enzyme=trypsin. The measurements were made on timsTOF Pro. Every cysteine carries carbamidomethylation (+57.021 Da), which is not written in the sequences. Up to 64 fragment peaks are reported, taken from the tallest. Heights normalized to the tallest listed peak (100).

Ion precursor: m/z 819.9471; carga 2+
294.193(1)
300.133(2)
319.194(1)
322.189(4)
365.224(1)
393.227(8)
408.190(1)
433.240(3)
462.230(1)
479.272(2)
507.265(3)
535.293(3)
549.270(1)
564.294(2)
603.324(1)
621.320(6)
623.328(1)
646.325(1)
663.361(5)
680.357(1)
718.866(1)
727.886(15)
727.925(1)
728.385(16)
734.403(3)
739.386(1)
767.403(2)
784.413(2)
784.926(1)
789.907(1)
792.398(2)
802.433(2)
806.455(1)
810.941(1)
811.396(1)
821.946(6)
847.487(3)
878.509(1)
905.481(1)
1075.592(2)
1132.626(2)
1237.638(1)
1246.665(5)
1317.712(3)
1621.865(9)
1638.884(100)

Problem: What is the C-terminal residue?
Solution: The residue is lysine (K).

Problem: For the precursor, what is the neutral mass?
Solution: 1637.880 Da, calculated as (m/z − 1.00728) × 2.

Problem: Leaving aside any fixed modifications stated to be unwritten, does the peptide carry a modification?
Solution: Nope.

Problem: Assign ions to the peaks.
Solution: {"y(3) +TAK": 319.194, "y(5) +GG": 433.240, "y(7) +ST": 621.320, "y(8) +L": 734.403, "y(9) +I": 847.487, "y(11) +VE": 1075.592, "y(12) +G": 1132.626, "y(13) +N": 1246.665, "y(14) +A": 1317.712, "y(15)^2+ +H": 727.886, "y(16)^2+ +L": 784.413, "b(3) +ALH": 322.189, "b(4) +A": 393.227, "b(5) +N": 507.265, "b(6) +G": 564.294, "b(7) +V": 663.361, "b(8) +E": 792.398, "b(9) +I": 905.481, "y(15)-H2O^2+": 718.866, "b(7)-NH3": 646.325, "b(13)-H2O^2+": 623.328, "a(3)": 294.193, "a(5)": 479.272, "parent-H2O^2+": 810.941, "parent": 1638.884, "y(15)^2+ isotope": 728.385}

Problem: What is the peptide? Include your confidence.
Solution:
#1 ALHANGVEILSTGGTAK (99%)

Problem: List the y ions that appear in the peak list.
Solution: y3, y5, y7, y8, y9, y11, y12, y13, y14, y15 and y16.

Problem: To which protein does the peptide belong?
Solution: Bifunctional purine biosynthesis protein PurH (purH, Q57B71), residues 35 to 51.

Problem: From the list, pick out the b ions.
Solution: b3, b4, b5, b6, b7, b8 and b9.

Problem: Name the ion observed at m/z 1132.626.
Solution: The peak at m/z 1132.626 is y(12): the last 12 residues (GVEILSTGGTAK), charge 1+.